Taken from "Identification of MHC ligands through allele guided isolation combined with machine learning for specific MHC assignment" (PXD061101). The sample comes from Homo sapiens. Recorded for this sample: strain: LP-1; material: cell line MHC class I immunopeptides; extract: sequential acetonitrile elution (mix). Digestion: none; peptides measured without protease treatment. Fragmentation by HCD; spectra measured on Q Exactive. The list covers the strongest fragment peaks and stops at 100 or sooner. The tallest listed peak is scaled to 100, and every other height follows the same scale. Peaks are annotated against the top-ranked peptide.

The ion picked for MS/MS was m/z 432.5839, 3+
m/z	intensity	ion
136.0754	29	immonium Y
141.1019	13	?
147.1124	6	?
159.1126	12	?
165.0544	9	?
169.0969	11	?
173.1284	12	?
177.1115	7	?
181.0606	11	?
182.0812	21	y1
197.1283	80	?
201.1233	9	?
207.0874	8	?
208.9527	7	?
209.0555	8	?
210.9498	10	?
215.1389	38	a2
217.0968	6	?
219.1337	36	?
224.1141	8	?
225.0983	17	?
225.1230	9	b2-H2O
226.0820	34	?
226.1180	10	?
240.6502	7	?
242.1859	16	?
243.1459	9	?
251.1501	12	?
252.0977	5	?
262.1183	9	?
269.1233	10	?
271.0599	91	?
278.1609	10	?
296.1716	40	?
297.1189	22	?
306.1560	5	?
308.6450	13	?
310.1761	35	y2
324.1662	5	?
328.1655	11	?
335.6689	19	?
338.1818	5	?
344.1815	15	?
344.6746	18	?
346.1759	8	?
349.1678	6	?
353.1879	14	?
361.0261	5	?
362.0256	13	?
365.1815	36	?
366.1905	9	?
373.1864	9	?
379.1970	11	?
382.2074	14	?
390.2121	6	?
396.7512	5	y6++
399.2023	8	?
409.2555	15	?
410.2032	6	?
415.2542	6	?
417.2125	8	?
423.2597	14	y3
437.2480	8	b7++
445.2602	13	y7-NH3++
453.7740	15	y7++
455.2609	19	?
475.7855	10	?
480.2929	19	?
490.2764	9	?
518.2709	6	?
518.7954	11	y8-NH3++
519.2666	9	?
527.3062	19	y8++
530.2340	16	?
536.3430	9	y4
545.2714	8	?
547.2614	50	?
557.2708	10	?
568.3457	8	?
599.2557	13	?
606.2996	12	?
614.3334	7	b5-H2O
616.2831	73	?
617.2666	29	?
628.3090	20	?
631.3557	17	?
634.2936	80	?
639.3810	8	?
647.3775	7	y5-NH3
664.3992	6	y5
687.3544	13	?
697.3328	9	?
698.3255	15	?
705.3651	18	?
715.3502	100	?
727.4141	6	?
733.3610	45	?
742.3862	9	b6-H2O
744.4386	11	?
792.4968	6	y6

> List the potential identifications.
EIFNKQILKY
Certainty: 0.99
Alternative assignments: n/a

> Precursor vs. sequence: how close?
theoretical_mz=432.5835; error=+1.0 ppm.